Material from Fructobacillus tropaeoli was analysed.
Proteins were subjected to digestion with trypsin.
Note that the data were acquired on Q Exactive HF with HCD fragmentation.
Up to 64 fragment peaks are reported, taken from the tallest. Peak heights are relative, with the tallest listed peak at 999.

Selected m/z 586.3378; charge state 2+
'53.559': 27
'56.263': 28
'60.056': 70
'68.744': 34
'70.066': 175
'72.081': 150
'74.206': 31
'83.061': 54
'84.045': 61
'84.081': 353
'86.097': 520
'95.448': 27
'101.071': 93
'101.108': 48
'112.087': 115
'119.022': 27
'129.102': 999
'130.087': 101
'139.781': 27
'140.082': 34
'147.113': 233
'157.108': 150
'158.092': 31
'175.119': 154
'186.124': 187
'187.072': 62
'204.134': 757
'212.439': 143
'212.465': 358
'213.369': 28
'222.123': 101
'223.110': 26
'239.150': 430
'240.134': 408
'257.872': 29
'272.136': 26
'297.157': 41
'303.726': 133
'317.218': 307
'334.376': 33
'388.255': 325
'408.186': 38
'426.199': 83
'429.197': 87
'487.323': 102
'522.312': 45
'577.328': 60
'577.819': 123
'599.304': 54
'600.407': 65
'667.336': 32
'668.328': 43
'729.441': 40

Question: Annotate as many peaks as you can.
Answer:
- 147.113: y1+
- 204.134: y2+
- 317.218: y3+
- 388.255: y4+
- 487.323: y5+
- 600.407: y6+
- 522.312: y10++
- 129.102: y1-H2O+
- 130.087: y1-NH3+
- 186.124: y2-H2O+
- 239.150: b2-H2O+
- 240.134: b2-NH3+
- 297.157: b3-NH3+
- 426.199: b4-NH3+
- 667.336: b6-H2O+
- 668.328: b6-NH3+
- 101.071: a1+
- 577.328: prec-H2O++
- 577.819: prec-NH3++
- 187.072: GE internal
- 429.197: GEEL internal
- 72.081: Imm-V
- 84.045: Imm-E-H2O
- 84.081: Imm-K-NH3
- 86.097: Imm-L/I
- 101.108: Imm-K

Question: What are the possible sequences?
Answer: QKGEELVALGK (prob. 99%)

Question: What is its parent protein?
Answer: Late embryogenesis abundant protein (FTRO_0012200, A0A3F3GWU1), residues 43 to 53.

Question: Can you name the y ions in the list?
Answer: y1, y2, y3, y4, y5, y6 and y10.

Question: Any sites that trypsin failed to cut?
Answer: The enzyme failed to cut after K2, giving a count of 1.

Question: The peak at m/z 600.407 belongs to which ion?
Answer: The annotation at m/z 600.407 is y6+, which stands for the last 6 residues (LVALGK), charge 1+.